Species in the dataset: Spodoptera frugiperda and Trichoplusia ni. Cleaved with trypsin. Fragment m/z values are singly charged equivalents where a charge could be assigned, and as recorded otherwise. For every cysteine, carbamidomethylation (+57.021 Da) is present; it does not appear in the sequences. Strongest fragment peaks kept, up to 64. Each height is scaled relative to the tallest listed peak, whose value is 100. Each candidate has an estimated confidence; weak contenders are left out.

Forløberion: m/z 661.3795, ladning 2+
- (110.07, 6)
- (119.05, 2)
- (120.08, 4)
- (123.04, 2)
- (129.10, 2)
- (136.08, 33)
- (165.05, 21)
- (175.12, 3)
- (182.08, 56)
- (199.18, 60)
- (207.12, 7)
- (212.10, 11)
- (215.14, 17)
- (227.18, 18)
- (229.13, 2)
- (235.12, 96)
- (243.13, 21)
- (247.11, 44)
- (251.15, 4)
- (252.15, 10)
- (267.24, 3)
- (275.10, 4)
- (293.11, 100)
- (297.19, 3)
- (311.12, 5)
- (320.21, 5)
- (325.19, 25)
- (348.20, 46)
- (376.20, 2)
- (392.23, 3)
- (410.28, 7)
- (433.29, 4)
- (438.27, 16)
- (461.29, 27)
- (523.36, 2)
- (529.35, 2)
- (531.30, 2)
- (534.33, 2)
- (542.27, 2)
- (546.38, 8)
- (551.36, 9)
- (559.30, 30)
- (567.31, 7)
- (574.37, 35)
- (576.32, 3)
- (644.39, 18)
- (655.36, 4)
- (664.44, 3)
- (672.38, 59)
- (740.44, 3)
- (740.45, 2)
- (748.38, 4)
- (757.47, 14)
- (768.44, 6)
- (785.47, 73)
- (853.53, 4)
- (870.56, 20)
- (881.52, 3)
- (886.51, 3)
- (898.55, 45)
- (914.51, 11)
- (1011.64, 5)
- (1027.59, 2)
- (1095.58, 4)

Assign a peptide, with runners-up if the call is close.
- LIPHLPNIIEY, probability 99%

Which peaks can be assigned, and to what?
293.11 [y2-H2O]; 235.12 [int PH]; 785.47 [b7]; 199.18 [a2]; 672.38 [int PHLPNI]; 182.08 [y1]; 348.20 [int IPH]; 898.55 [b8]; 574.37 [b5]; 136.08 [Y immonium]; 559.30 [int PHLPN]; 461.29 [b4]; 325.19 [int LPN]; 243.13 [int IE]; 870.56 [a8]; 227.18 [b2]; 215.14 [int IE-CO]; 438.27 [int LPNI]; 757.47 [a7]; 212.10 [int PN]; 546.38 [a5]; 567.31 [int PNIIE]; 207.12 [int PH-CO]; 768.44 [b7-NH3]; 110.07 [H immonium]; 1011.64 [b9]; 311.12 [y2]; 251.15 [int HL]; 433.29 [a4]; 748.38 [y6]; 1095.58 [y9]; 881.52 [b8-NH3]

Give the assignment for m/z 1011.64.
The peak at m/z 1011.64 belongs to b9, i.e. the first 9 residues (LIPHLPNII), charge 1+.

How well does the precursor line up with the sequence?
The calculated m/z equals 661.3794; accordingly, the error equals +0.2 ppm.

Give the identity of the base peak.
The peak at m/z 293.11 comes from y2-H2O, that is, the last 2 residues (EY), charge 1+ after loss of water.

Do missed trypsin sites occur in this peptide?
No.